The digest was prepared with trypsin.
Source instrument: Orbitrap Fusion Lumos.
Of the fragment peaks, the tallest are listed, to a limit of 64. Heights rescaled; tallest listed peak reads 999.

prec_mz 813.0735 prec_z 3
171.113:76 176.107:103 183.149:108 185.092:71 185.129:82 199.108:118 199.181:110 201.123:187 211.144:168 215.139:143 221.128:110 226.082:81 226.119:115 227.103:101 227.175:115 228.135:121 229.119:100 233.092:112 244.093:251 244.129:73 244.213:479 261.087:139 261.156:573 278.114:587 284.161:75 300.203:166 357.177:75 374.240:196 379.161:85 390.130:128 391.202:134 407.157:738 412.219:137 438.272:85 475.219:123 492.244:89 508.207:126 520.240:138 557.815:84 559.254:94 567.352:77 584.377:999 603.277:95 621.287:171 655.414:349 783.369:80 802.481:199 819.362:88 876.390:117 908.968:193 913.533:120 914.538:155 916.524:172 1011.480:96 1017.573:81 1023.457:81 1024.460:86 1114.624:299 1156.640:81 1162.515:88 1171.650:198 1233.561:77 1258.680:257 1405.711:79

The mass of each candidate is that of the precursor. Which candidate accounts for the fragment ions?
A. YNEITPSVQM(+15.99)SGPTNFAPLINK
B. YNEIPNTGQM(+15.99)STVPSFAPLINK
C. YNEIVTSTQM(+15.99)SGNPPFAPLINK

Candidate A, YNEITPSVQM(+15.99)SGPTNFAPLINK. A count of matched b and y ions gives 17 for A, 8 for B and 8 for C.

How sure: confident, 99%
Peak identities: y5+ (584.377), b3+ (407.157), b2+ (278.114), y2+ (261.156), y6+ (655.414), y10+ (1114.624), y12+ (1258.680), internal-NE (244.093), y7+ (802.481), y11+ (1171.650), y3+ (374.240), y17++ (908.968), y8+ (916.524), b5+ (621.287), internal-PL (211.144), internal-IT (215.139), b2-NH3+ (261.087), b4+ (520.240), internal-PSVQ (412.219), b3-NH3+ (390.130), internal-VQ (228.135), internal-TP (199.108), internal-LI (227.175), internal-LI-CO (199.181), internal-PL-CO (183.149), b5-H2O+ (603.277), internal-PSVQM(+15.99) (559.254), a4+ (492.244), b10-NH3+ (1162.515), a3+ (379.161), internal-PLIN (438.272), y10++ (557.815), internal-NE-H2O (226.082), y9+ (1017.573), y13+ (1405.711), y5-NH3+ (567.352), internal-TP-CO (171.113), internal-NEI (357.177), internal-PSV (284.161), y2-NH3+ (244.129), internal-PS (185.092)